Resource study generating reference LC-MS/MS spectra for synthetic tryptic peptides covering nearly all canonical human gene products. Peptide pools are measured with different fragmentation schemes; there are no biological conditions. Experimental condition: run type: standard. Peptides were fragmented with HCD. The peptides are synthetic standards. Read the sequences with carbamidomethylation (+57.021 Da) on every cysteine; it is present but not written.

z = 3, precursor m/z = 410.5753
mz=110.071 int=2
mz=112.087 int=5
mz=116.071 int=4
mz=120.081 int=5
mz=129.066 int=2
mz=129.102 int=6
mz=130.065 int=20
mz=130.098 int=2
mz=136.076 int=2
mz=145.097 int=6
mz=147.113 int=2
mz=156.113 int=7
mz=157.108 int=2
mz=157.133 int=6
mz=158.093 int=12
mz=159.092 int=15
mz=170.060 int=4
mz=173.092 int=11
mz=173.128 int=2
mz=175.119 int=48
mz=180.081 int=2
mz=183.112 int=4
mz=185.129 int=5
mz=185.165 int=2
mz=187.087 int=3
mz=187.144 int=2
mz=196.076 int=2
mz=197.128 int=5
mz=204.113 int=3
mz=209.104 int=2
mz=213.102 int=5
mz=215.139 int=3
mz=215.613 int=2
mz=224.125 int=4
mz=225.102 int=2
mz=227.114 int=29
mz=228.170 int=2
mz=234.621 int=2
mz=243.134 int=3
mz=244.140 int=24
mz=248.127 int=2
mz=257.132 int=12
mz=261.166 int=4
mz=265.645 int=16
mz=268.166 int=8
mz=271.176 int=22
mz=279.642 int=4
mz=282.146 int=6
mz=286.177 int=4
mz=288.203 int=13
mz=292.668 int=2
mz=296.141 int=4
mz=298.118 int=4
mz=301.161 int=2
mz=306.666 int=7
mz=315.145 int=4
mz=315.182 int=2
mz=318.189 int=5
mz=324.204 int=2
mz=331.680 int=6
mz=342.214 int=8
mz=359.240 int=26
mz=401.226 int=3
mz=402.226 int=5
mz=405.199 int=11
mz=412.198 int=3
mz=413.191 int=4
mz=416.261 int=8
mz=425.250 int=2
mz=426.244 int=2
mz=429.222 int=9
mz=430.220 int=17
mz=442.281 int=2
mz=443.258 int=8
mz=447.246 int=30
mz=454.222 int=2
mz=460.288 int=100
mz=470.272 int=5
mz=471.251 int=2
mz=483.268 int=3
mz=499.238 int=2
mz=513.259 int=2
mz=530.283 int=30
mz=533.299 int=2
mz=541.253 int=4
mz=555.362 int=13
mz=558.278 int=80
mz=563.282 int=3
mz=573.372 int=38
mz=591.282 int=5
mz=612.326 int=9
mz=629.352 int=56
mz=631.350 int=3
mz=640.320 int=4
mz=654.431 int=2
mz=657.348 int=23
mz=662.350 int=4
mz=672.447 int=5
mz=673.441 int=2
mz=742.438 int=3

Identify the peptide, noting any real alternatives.
SRWQVLTALR (prob. 99%)

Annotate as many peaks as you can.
{"112.09": "R-NH3 immonium", "145.10": "internal TA-CO", "157.11": "y1-H2O", "157.13": "internal AL-CO", "158.09": "y1-NH3", "159.09": "W immonium", "173.09": "internal TA", "175.12": "y1", "185.13": "internal AL", "187.14": "internal LT-CO", "197.13": "internal LT-H2O", "215.14": "internal LT", "215.61": "b3++", "227.11": "b2-NH3", "244.14": "b2", "268.17": "internal LTA-H2O", "271.18": "y2-NH3", "279.64": "b4++", "286.18": "internal LTA", "288.20": "y2", "315.15": "internal WQ", "342.21": "y3-NH3", "359.24": "y3", "402.23": "a3", "413.19": "b3-NH3", "430.22": "b3", "442.28": "y4-H2O", "443.26": "y4-NH3", "460.29": "y4", "530.28": "a4", "541.25": "b4-NH3", "555.36": "y5-H2O", "558.28": "b4", "573.37": "y5", "629.35": "a5", "640.32": "b5-NH3", "654.43": "y6-H2O", "657.35": "b5", "672.45": "y6"}

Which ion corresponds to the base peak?
The signal at m/z 460.288 corresponds to y4, namely the last 4 residues (TALR), charge 1+.

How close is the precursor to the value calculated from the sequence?
From the calculated m/z, 410.5753, an error of 0.0 ppm follows.

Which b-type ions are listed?
b2, b3, b4 and b5.

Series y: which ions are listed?
y1, y2, y3, y4, y5 and y6.